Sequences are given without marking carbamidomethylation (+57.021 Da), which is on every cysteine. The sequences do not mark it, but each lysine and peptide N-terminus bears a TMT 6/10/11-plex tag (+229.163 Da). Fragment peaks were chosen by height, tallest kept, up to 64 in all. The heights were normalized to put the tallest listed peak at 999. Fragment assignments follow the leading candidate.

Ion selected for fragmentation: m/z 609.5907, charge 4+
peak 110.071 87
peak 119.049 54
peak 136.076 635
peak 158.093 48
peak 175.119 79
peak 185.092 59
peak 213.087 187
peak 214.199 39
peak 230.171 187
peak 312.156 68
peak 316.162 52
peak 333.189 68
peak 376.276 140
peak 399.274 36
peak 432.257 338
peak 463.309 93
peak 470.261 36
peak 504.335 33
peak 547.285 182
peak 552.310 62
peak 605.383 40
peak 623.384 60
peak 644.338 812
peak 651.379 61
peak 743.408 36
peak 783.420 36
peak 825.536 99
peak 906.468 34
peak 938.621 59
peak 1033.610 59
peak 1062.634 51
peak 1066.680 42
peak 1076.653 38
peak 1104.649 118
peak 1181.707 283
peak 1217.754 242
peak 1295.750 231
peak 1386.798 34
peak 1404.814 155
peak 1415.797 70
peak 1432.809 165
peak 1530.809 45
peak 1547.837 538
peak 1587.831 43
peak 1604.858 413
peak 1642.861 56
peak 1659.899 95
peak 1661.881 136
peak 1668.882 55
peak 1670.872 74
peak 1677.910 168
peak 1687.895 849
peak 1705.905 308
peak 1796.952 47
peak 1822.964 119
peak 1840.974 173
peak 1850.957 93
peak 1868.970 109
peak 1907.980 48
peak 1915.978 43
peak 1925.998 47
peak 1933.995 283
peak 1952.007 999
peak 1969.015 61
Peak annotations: 230.171: cleaved tag, 376.276: y1, 1104.649: b6, 1415.797: b9, 1033.610: b5, 605.383: y3, 1076.653: a6, 504.335: y2
Suggested sequence: SFPDKAPVN(deam)GTEQTQK
Match probability: 0.55
Neutral mass: 2434.334 Da

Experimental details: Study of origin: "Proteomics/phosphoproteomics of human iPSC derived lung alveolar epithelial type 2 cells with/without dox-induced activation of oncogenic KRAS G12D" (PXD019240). The sample comes from Homo sapiens. Conditions of this sample: strain: iPSC line with NKX2-1 GFP and SFTPC tdTomato reporters; material: iPSC-derived alveolar epithelial type 2 cells; genotype: doxycycline-inducible KRAS G12D in AAVS1; extract: whole proteome; tmt mix: doxycycline vs vehicle. The peptides result from digestion with trypsin. For these measurements the instrument was Q Exactive HF-X. Multiply charged fragments may be listed at their singly charged m/z, since the data were charge-deconvoluted.